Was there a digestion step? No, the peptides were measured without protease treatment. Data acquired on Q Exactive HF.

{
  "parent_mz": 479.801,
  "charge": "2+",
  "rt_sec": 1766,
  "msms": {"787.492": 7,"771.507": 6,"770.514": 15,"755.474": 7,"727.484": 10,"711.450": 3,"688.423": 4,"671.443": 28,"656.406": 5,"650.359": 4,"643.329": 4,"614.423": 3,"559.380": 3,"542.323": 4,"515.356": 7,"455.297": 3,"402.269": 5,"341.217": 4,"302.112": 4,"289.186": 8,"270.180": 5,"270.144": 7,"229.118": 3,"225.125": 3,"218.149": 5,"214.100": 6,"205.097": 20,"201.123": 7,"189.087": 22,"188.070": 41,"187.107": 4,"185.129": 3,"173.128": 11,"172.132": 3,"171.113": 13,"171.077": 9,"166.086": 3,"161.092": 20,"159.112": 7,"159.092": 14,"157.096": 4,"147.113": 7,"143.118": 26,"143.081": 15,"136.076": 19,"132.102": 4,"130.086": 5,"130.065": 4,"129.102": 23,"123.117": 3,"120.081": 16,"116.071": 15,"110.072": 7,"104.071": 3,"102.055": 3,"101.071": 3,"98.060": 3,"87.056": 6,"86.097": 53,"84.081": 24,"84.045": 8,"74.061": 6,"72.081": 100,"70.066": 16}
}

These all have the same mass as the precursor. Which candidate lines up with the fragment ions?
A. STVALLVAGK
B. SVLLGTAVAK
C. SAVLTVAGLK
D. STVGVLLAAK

Select D (STVGVLLAAK). Matched b and y ion counts: 5 for A, 3 for B, 1 for C and 9 for D.

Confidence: firm
Annotation:
72.081 → imm(V)
74.061 → imm(T)
84.081 → imm(K-NH3)
86.097 → imm(L/I)
129.102 → y1-H2O
130.086 → y1-NH3
143.081 → AA internal
147.113 → y1
157.096 → VG internal
161.092 → a2
171.077 → b2-H2O
185.129 → LA internal
189.087 → b2
201.123 → y2-NH3
218.149 → y2
270.144 → b3-H2O
270.180 → GVL internal
289.186 → y3
402.269 → y4
515.356 → y5
614.423 → y6
671.443 → y7
770.514 → y8
771.507 → y8 isotope